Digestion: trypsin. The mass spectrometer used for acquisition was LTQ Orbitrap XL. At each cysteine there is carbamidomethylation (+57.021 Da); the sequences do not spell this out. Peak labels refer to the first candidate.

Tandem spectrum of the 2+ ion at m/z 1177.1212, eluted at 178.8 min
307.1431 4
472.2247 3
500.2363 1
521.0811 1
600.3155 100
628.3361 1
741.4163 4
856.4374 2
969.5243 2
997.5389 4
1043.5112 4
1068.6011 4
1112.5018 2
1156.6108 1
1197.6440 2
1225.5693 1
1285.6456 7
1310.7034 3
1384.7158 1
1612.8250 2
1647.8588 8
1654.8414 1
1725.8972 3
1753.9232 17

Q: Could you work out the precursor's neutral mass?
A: From (m/z − 1.00728) × 2 we get 2352.228 Da.

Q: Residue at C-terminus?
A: K, lysine.

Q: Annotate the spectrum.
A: 307.1431 is y2, 600.3155 is y5, 1043.5112 is y10, 1156.6108 is y11, 1285.6456 is y12, 1384.7158 is y13, 1612.8250 is y15, 1725.8972 is y16, 500.2363 is b5, 628.3361 is b6, 741.4163 is b7, 856.4374 is b8, 969.5243 is b9, 1068.6011 is b10, 1197.6440 is b11, 1310.7034 is b12, 1654.8414 is b16, 1753.9232 is b17

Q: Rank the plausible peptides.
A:
- IADEAKLDLVEISADAVPPVCK, 99%

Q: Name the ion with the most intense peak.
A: m/z 600.3155 corresponds to y5, i.e. the last 5 residues (PPVCK), charge 1+.

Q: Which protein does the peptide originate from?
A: Translation initiation factor IF-3 (infC, Q88K26), residues 49 to 70.

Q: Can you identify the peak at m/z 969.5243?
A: For m/z 969.5243, the assignment is b9: the first 9 residues (IADEAKLDL), charge 1+.